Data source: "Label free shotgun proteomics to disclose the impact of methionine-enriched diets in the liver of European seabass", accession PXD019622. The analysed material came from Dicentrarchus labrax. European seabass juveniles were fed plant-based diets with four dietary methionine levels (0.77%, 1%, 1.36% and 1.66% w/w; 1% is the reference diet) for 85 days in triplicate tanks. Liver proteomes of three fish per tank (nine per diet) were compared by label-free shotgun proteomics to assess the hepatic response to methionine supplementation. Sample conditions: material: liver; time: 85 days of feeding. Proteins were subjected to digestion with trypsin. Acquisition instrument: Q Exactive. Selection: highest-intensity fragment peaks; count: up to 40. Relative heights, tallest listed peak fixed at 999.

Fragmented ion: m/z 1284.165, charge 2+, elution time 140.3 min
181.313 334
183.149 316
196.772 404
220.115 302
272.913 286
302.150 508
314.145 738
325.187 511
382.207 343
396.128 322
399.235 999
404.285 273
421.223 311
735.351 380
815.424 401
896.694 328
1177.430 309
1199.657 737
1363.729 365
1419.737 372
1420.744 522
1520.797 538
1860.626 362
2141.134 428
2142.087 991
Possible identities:
1) AGGAGIPGFFTATGYGTLIQEGGSPIK	0.60
Neutral mass: 2566.315 Da
Annotated peaks: 302.150 = internal PGF | 314.145 = b5 | 325.187 = internal GIPG | 815.424 = y8 | 1199.657 = y12 | 1419.737 = y14 | 1420.744 = y14 M+1 | 1520.797 = y15